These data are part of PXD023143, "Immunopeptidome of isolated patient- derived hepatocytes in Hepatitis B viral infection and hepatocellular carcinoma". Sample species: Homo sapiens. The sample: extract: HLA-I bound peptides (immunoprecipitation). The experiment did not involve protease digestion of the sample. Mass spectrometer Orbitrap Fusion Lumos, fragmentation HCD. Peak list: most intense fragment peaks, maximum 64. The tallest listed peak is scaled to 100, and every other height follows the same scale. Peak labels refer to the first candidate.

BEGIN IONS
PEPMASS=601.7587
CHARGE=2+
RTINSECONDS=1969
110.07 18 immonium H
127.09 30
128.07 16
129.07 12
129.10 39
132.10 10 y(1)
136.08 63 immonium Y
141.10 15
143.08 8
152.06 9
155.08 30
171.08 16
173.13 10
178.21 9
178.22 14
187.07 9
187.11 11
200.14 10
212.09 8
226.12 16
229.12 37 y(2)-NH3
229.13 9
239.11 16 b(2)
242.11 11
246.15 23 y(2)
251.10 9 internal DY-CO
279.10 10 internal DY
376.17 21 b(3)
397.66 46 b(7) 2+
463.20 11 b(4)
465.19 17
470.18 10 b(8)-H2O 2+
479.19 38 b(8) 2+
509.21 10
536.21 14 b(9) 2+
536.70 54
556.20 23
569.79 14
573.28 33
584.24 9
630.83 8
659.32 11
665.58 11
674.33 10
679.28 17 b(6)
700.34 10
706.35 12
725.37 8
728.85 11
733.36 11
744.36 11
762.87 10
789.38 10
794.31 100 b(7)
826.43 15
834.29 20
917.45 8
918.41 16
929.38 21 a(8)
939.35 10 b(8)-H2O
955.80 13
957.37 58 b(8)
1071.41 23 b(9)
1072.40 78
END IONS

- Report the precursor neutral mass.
  Result 1201.503 Da; calc: (m/z − 1.00728) × 2.

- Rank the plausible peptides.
  THHSSEDYNL
Match probability: 99%

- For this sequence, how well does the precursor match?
  Theory gives m/z 601.7573; the error is then +2.4 ppm.

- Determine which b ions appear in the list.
  b2, b3, b4, b6, b7, b8 and b9.

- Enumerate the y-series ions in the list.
  y1 and y2.